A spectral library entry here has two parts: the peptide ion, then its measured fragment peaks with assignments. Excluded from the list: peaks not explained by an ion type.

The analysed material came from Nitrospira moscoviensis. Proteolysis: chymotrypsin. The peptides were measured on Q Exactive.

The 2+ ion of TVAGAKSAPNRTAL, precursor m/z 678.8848
101.072; 0.06 <internal-AG-CO>
112.088; 0.06 <R-NH3 immonium>
129.067; 0.03 <internal-AG>
132.103; 0.03 <y1>
155.082; 0.04 <internal-TA-H2O>
173.093; 0.05 <internal-TA>
173.129; 0.99 <a2>
200.103; 0.04 <internal-AGA>
200.140; 0.13 <internal-AK>
201.124; 0.49 <b2>
203.140; 0.03 <y2>
254.150; 0.03 <b3-H2O>
256.131; 0.03 <internal-SAP>
257.161; 0.06 <internal-GAK>
272.161; 0.07 <b3>
283.142; 0.07 <internal-APN>
299.174; 0.03 <b7-H2O^2+>
311.172; 0.08 <b4-H2O>
328.199; 0.06 <internal-AGAK>
329.181; 0.09 <b4>
372.224; 0.07 <a5>
382.209; 0.12 <b5-H2O>
400.222; 0.04 <b5>
415.230; 0.06 <y8^2+>
460.291; 0.03 <y4>
479.280; 0.07 <y9^2+>
514.798; 0.03 <y10^2+>
543.305; 0.06 <y11^2+>
569.306; 0.05 <b12-NH3^2+>
578.826; 0.23 <y12^2+>
628.362; 0.06 <y13^2+>
654.355; 0.06 <y6-NH3>
669.873; 0.04 <precursor-H2O^2+>
671.381; 1.00 <y6>
686.384; 0.03 <b8>
742.421; 0.25 <y7>
811.452; 0.03 <y8-H2O>
829.453; 0.74 <y8>
957.549; 0.26 <y9>
1028.589; 0.08 <y10>
1085.608; 0.19 <y11>
1156.644; 0.29 <y12>
Estimated confidence: 99%